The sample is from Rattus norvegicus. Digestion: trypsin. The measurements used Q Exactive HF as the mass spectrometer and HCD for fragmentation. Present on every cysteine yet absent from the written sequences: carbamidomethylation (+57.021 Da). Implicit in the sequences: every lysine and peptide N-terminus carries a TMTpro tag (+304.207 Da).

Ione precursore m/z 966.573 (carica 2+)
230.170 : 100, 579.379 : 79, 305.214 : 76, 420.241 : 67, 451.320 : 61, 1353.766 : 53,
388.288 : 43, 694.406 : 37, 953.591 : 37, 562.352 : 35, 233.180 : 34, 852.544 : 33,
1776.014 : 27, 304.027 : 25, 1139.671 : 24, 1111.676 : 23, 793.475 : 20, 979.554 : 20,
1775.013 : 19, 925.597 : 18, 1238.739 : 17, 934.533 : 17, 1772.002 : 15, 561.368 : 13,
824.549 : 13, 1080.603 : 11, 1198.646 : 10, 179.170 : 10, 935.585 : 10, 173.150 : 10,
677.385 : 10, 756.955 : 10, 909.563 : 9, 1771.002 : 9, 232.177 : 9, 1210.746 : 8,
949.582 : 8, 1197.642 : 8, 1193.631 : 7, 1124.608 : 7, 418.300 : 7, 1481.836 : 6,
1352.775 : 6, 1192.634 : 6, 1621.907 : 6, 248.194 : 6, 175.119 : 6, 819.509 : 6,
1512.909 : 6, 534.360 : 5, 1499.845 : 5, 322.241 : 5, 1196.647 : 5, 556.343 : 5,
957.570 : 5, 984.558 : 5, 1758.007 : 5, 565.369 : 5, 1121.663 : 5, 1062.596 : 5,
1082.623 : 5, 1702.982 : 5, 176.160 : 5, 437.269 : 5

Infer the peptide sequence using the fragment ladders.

The precursor sits at m/z 966.573 with charge 2+, so the neutral mass is 1931.131 Da.

The y series goes from the C-terminus, and its starting value is water plus a proton (19.018):
y1 451.320: +432.302 = K(+304.21)
y2 579.379: +128.059 = Q
y3 694.406: +115.027 = D
y4 793.475: +99.069 = V
y5 979.554: +186.079 = W
y6 1080.603: +101.049 = T
y7 1512.909: +432.306 = K(+304.21)
Subtracting the last y ion from MH+: 419.23 = D with the terminal +304.21

The b ladder begins at 1.007 (a proton) and is read from the N-terminus:
b1 420.241: +419.234 = D with the terminal +304.21
b2 852.544: +432.303 = K(+304.21)
b3 953.591: +101.047 = T
b4 1139.671: +186.080 = W
b5 1238.739: +99.068 = V
b6 1353.766: +115.027 = D
b7 1481.836: +128.070 = Q
MH+ minus water minus the last b ion: 432.29 = K(+304.21)

Assigned peptide DKTWVDQK, theoretical mass 1931.130 Da.

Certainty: confident
Peak annotations:
| m/z | ion |
|---|---|
| 305.214 | whole tag |
| 420.241 | b1 |
| 451.320 | y1 |
| 534.360 | internal-KT |
| 561.368 | y2-H2O |
| 562.352 | y2-NH3 |
| 579.379 | y2 |
| 677.385 | b6²⁺ |
| 694.406 | y3 |
| 756.955 | y7²⁺ |
| 793.475 | y4 |
| 819.509 | internal-KTWV |
| 824.549 | a2 |
| 852.544 | b2 |
| 925.597 | a3 |
| 935.585 | b3-H2O |
| 953.591 | b3 |
| 957.570 | parent-H2O²⁺ |
| 979.554 | y5 |
| 1062.596 | y6-H2O |
| 1080.603 | y6 |
| 1111.676 | a4 |
| 1121.663 | b4-H2O |
| 1139.671 | b4 |
| 1210.746 | a5 |
| 1238.739 | b5 |
| 1353.766 | b6 |
| 1481.836 | b7 |
| 1512.909 | y7 |